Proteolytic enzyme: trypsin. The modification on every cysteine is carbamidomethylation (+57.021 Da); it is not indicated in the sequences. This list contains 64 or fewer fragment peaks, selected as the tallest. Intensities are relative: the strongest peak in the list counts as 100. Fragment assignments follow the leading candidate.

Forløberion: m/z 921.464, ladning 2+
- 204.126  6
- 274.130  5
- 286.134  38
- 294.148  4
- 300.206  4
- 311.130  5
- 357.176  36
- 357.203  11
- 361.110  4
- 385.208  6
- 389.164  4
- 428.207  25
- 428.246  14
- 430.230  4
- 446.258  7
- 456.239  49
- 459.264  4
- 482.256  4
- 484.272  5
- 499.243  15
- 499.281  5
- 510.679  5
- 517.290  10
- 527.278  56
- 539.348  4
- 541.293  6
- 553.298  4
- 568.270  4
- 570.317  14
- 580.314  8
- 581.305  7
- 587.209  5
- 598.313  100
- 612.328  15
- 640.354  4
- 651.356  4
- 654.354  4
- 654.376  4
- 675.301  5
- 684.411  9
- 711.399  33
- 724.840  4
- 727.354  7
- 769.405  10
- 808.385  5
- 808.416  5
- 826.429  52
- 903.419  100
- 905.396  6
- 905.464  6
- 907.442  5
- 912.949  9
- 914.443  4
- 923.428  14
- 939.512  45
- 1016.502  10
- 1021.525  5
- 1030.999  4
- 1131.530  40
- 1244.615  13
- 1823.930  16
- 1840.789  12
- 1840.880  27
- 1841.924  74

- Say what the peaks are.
  b3 = 286.134, internal ADVA = 357.176, b4 = 385.208, y4-H2O = 428.246, y4 = 446.258, b5 = 456.239, y5-H2O = 499.281, y5 = 517.290, b6 = 527.278, b7-H2O = 580.314, internal PCEAE = 587.209, b7 = 598.313, b8 = 711.399, b9-H2O = 808.416, b9 = 826.429, y8 = 903.419, p-NH3 2+ = 912.949, b10 = 939.512, y9 = 1016.502, y10 = 1131.530, y11 = 1244.615, p = 1841.924

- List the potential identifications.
  VADVAAALDIPCEAELGK 99%

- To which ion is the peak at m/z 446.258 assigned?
  m/z 446.258, ion y4, the last 4 residues (ELGK), charge 1+.